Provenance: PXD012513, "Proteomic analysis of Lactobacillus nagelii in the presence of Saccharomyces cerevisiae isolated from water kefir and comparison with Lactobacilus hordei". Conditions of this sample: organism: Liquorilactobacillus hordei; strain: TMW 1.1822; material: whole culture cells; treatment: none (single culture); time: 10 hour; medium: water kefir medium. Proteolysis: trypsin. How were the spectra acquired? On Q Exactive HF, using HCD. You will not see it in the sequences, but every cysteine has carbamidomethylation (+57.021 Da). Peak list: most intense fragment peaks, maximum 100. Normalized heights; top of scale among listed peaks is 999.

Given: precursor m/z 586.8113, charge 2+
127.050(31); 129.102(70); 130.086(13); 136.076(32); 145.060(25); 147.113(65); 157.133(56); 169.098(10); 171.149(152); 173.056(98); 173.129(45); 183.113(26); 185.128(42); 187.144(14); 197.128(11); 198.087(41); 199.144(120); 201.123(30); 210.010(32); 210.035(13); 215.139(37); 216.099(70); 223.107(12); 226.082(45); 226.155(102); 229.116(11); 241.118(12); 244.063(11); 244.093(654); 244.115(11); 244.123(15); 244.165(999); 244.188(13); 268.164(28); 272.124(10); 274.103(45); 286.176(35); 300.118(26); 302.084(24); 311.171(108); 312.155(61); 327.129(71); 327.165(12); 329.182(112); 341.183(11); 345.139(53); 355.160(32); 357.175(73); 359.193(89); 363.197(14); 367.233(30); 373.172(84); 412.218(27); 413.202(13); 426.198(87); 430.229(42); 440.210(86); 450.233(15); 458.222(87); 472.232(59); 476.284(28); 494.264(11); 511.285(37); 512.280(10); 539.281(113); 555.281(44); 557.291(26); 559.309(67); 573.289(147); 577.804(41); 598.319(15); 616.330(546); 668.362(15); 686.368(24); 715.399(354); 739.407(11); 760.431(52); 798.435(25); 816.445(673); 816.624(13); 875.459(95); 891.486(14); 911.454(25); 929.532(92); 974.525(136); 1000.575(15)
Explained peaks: 129.102 -> y1-H2O | 130.086 -> y1-NH3 | 145.060 -> a2 | 147.113 -> y1 | 157.133 -> int AL-CO | 173.056 -> b2 | 173.129 -> int TV-CO | 183.113 -> int TV-H2O | 185.128 -> int AL | 187.144 -> int LT-CO | 197.128 -> int LT-H2O | 201.123 -> int TV | 215.139 -> int LT | 216.099 -> a3 | 226.082 -> b3-H2O | 226.155 -> y2-H2O | 229.116 -> int ID | 244.093 -> b3 | 244.165 -> y2 | 268.164 -> int ALT-H2O | 286.176 -> int ALT | 329.182 -> a4 | 341.183 -> y3-H2O | 357.175 -> b4 | 359.193 -> y3 | 373.172 -> int GSID | 413.202 -> int SIDP | 430.229 -> a5 | 440.210 -> b5-H2O | 458.222 -> b5 | 539.281 -> b6-H2O | 557.291 -> b6 | 559.309 -> y5 | 577.804 -> parent-H2O(2+) | 598.319 -> y6-H2O | 616.330 -> y6 | 715.399 -> y7 | 798.435 -> y8-H2O | 816.445 -> y8 | 911.454 -> b10-H2O | 929.532 -> y9 | 1000.575 -> y10
Candidate: GDALTVGSIDPK, 99%
Error: -0.4 ppm
Explained intensity: 74%
Bonds covered: 9 of 11
Species: Liquorilactobacillus hordei
Precursor neutral mass: 1171.608 Da